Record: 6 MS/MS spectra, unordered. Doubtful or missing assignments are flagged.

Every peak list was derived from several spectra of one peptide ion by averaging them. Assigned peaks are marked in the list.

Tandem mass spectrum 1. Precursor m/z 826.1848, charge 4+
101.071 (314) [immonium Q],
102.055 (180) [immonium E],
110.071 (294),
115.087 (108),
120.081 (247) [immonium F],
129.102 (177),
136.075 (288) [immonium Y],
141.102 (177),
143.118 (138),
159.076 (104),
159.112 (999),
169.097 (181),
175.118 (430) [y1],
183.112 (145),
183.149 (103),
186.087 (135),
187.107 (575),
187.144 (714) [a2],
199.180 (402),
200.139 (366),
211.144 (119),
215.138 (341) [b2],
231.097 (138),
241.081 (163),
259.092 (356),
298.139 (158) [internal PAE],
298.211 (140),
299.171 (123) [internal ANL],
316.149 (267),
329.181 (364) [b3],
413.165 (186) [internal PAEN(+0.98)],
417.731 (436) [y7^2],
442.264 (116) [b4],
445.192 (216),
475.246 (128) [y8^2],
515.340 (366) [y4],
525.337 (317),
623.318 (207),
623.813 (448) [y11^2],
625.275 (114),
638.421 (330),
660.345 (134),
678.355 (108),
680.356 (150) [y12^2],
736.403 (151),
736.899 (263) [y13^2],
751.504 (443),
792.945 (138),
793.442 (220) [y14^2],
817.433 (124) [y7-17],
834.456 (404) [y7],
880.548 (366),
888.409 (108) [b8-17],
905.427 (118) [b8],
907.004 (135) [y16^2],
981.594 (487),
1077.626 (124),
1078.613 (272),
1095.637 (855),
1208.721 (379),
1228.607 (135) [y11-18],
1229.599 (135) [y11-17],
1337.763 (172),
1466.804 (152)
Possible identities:
1. TLNLQDYGIAAGNSANLIILPAEN(+0.98)GFDALRR, 0.90
Modified residues: deamidation on N24 | Stretches of unproven order: T1-L2, Q5-G8, I9-A15, N16-L17, P21-E23, G25-D27, A28-R30

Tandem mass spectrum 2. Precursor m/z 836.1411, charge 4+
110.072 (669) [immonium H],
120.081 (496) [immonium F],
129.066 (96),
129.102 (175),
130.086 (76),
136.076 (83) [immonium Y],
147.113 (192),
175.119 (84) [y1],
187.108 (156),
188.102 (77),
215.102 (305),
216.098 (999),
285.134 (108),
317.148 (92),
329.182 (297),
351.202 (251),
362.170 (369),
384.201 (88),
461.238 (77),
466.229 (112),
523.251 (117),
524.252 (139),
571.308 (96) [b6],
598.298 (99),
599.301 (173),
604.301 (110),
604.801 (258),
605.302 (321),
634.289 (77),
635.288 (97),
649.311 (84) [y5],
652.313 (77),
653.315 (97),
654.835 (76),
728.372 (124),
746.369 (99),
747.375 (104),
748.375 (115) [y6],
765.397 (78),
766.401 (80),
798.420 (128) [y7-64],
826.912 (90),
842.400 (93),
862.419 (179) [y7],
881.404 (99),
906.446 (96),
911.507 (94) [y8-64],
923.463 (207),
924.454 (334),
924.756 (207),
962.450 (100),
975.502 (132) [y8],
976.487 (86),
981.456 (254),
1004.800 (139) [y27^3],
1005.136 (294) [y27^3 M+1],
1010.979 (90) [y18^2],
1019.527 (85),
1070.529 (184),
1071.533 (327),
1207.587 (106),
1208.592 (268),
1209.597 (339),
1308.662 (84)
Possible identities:
1. TN(+0.98)LAGLMDGYFHHEASIEGGQHLNVNVM(+15.99)NR, 0.85
2. TNLAGLMDGYFHHEASIEGGQHLN(+0.98)VNVM(+15.99)NR, 0.05
Modified residues: deamidation on N2 and oxidation on M28 | Stretches of unproven order: T1-L3, A4-L6, M7-H12, H13-H22, N26-N29

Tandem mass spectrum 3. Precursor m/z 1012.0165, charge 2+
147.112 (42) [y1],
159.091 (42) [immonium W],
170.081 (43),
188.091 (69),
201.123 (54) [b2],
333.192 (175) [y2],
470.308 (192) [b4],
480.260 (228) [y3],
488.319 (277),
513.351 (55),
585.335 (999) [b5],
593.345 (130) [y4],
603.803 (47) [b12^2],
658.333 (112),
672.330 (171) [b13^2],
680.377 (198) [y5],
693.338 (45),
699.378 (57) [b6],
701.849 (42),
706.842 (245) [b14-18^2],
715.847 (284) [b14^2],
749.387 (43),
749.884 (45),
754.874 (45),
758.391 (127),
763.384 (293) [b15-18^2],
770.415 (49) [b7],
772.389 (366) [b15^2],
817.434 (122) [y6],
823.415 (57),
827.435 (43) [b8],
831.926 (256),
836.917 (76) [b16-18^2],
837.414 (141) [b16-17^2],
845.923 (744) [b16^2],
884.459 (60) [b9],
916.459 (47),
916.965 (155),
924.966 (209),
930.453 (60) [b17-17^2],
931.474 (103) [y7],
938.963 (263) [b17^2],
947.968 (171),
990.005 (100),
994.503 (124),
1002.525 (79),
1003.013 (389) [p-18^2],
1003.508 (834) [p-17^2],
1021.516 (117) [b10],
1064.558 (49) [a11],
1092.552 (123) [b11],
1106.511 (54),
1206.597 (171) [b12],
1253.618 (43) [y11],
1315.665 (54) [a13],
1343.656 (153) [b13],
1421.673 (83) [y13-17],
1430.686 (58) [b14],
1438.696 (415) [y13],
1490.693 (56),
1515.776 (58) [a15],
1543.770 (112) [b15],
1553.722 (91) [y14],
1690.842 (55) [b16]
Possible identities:
1. TVLRN(+0.98)NAGGHANHSLFWK, 0.95
Modified residues: deamidation on N5 | Stretches of unproven order: T1-V2, L3-R4

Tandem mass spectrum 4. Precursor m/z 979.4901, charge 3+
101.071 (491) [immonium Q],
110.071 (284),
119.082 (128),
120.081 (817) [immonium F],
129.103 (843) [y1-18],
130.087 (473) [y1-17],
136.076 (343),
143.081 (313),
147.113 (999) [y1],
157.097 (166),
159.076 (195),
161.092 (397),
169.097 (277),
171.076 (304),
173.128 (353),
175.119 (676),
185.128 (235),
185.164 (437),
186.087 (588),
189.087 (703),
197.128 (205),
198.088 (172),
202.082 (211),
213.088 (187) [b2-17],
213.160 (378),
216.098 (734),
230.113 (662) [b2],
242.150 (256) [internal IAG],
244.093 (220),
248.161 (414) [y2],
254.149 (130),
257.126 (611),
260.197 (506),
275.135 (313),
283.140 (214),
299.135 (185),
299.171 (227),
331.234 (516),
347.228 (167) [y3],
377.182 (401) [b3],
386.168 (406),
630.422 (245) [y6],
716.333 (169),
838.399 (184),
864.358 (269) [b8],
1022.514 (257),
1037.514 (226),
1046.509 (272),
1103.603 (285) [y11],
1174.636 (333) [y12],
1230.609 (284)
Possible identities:
1. TQFM(+15.99)GPEGVANVSLSN(+0.98)IAGESAEGLLVTK, 0.45
2. TQFM(+15.99)GPEGVAN(+0.98)VSLSNIAGESAEGLLVTK, 0.45

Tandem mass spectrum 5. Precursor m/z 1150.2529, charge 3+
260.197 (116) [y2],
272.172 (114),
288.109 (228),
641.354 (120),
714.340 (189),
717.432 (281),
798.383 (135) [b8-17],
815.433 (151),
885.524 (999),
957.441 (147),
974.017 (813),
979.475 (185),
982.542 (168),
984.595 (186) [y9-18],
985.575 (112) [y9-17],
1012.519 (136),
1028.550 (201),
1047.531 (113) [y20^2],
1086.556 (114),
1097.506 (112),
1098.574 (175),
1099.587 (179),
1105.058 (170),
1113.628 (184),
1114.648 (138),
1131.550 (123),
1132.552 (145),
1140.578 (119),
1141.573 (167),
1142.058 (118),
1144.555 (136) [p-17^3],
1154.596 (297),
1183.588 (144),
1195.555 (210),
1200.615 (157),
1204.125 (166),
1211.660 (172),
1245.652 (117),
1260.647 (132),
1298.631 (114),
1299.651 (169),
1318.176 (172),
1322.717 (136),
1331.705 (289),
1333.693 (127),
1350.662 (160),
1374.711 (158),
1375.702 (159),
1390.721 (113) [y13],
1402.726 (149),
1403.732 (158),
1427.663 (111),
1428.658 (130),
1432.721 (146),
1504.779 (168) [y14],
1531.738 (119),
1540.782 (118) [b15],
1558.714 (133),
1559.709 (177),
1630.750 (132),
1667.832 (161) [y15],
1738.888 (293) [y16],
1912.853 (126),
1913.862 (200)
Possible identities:
1. SVANSQDIDLVVNANAVAYNSSDVKDITADVLK, 0.60

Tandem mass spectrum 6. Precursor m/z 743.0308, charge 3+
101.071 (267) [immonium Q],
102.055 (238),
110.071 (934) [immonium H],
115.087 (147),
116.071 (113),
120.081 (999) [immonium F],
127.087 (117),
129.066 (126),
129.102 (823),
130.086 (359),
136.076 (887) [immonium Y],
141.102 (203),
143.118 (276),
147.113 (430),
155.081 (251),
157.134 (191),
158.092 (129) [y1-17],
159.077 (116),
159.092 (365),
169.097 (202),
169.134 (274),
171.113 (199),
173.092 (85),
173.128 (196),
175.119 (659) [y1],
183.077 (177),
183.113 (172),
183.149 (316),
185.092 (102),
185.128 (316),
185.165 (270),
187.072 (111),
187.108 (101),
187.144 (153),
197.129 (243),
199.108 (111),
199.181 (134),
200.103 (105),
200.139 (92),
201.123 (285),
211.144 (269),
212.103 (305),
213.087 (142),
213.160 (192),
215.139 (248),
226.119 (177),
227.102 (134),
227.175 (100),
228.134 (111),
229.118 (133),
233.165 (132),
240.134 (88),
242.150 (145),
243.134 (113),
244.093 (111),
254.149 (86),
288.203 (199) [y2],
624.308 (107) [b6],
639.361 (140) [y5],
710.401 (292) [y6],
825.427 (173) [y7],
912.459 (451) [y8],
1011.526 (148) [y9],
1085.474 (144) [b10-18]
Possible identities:
1. STLGHQYDNSLVSN(+0.98)AFGFLR, 0.90
Modified residues: deamidation on N14 | Stretches of unproven order: S1-Q6, Y7-L11, F16-F18

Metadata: organism=Escherichia coli. These are HCD spectra.